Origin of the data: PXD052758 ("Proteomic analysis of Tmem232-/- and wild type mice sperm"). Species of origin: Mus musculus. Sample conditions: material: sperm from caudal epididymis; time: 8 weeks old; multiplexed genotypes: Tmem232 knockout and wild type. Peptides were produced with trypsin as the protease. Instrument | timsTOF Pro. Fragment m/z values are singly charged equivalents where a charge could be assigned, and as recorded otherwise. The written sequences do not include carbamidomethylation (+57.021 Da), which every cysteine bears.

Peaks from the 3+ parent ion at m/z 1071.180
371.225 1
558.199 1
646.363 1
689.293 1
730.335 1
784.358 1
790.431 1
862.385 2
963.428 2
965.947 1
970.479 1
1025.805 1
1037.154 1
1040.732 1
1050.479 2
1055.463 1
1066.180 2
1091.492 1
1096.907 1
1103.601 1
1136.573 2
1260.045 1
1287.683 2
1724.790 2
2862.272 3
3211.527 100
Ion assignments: 790.431 = y8 | 1103.601 = y11 +ALE | 1287.683 = y13 +PS | 862.385 = b15 2+ | 3211.527 = parent
Sequence: KTHTTCPDCPSPIDLSNPSALEAATESLAK
Conf.: 0.60
Next best: something else 0.40
Precursor neutral mass: 3210.518 Da